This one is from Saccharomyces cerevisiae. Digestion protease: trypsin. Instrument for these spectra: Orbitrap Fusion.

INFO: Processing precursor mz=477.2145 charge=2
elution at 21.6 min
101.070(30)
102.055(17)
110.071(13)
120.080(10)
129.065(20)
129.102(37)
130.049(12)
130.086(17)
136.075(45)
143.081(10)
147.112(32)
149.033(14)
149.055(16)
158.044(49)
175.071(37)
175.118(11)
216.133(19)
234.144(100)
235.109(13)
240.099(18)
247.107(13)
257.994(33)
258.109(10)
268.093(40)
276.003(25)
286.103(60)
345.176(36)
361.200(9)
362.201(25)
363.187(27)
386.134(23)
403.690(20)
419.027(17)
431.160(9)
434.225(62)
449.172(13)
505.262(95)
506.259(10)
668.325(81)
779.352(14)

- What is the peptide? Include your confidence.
  [Formyl]-EQYAAESK 90%

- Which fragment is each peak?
  - y2, 234.144
- y5, 505.262
- y6, 668.325
- y4, 434.225
- b2, 286.103
- b1, 158.044
- Y immonium, 136.075
- b2-H2O, 268.093
- y1-H2O, 129.102
- y3-H2O, 345.176
- y1, 147.112
- Q immonium, 101.070
- y3, 363.187
- y2-H2O, 216.133
- y1-NH3, 130.086
- E immonium, 102.055
- y7-NH3, 779.352
- b3, 449.172
- internal YA, 235.109
- a1, 130.049
- a2, 258.109
- internal AA, 143.081
- b3-H2O, 431.160

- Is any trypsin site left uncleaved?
  It has none.

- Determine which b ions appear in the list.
  b1, b2 and b3.

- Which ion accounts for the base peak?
  The peak at m/z 234.144 is the ion y2, which here means the last 2 residues (SK), charge 1+.